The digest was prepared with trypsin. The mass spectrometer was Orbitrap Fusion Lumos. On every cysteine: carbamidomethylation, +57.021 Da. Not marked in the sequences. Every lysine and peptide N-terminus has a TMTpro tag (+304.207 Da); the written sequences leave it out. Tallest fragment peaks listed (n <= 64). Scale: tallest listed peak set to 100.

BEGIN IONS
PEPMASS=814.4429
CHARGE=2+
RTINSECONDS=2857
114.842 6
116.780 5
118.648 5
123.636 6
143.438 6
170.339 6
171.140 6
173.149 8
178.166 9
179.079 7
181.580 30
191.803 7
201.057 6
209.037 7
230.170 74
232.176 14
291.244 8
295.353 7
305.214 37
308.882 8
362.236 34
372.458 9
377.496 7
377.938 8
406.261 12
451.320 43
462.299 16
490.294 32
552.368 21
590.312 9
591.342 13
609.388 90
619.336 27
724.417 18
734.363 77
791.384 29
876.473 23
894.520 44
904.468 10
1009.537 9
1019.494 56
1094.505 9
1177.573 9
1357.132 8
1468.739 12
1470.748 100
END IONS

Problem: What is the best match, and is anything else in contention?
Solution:
1. GQEN(+0.98)GLDGTK [99%]

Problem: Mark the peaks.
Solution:
m/z 305.214: tag ion
m/z 362.236: b1
m/z 451.320: y1
m/z 462.299: a2
m/z 490.294: b2
m/z 552.368: y2
m/z 591.342: a3
m/z 609.388: y3
m/z 619.336: b3
m/z 724.417: y4
m/z 734.363: b4
m/z 791.384: b5
m/z 876.473: a6
m/z 894.520: y6
m/z 904.468: b6
m/z 1019.494: b7
m/z 1177.573: b9

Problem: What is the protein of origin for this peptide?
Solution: Ubiquitin-associated protein 2-like (Ubap2l, Q80X50), residues 152 to 161 (not unique: other genes encoding it, 1).

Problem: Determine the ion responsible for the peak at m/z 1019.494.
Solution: Ion: b7. m/z: 1019.494. Corresponds to the first 7 residues (GQENGLD), charge 1+.

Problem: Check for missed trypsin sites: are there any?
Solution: None were missed.

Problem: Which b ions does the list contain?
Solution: b1, b2, b3, b4, b5, b6, b7 and b9.